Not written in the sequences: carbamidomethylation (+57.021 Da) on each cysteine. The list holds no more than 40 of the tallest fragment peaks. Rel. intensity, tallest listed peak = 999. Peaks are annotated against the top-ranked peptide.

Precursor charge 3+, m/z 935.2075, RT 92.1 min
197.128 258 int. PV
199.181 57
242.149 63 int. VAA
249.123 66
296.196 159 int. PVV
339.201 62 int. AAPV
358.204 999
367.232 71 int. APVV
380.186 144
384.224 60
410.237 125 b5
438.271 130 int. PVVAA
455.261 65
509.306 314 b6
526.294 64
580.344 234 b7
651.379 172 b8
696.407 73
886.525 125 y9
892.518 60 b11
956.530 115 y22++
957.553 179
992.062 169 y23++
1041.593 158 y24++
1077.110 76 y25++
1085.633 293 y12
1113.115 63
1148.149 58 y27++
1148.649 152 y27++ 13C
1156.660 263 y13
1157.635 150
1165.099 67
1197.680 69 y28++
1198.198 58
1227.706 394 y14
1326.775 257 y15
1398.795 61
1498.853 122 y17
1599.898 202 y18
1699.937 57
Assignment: AAAPVVAAAVAAAAVTTAVAAGAAAVAATKPTK 90%
Formula: C124H215N35O38
Theoretical neutral mass: 2802.5967 Da
Error: +1.4 ppm
Bond coverage: 14 of 32
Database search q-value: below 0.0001
Source protein: PPM-type phosphatase domain-containing protein (A0A7M7G8C3)
Protein's organism: Nasonia vitripennis
Residues the ladder does not order: A1-V5, A12-V15, T17-A18, G22-A24, A25-K33

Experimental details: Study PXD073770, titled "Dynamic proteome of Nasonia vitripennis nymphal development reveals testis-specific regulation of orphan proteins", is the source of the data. The sample analysed here came from Nasonia vitripennis. The digesting enzyme was trypsin. The peptides were measured on Q Exactive HF.